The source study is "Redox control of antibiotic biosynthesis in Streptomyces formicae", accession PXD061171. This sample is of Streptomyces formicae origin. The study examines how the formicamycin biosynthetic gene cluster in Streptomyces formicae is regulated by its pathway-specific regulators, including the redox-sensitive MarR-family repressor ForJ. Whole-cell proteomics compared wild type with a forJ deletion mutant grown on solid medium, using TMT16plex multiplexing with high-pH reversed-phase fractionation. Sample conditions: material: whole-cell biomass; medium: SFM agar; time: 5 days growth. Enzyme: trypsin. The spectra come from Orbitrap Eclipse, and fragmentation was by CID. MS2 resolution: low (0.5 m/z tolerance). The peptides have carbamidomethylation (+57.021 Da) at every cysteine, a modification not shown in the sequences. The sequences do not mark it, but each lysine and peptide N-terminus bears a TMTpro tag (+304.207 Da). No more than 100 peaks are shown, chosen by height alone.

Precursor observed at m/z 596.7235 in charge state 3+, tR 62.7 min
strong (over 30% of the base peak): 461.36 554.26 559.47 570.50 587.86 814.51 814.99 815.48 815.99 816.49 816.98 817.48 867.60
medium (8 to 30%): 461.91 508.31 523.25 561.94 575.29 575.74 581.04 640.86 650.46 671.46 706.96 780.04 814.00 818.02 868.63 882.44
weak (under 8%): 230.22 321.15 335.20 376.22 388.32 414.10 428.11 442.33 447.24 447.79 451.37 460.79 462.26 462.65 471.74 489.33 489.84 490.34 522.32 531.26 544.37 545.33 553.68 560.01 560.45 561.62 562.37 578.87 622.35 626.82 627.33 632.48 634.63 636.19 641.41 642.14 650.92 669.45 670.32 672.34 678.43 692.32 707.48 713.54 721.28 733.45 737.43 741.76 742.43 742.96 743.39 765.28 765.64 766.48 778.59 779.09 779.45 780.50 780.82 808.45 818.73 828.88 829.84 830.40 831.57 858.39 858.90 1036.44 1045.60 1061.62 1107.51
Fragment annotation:
451.37,y1
508.31,y2
671.46,y3
867.60,y5
650.46,y6++
706.96,y7++
376.22,b1
489.33,b2
559.47,b5++
640.86,b6++
461.36,a2 or b3++
672.34,y3 isotope
868.63,y5 isotope
ID: ALKPVYGK 99%
Modified residues: only the fixed ones
Calculated mass: 1787.1491 Da
Intensity explained: 25%
Protein: Secreted tripeptidyl aminopeptidase (KY5_2903c, A0A291Q868)
Residues: 169-176
Stretches of unproven order: P4-V5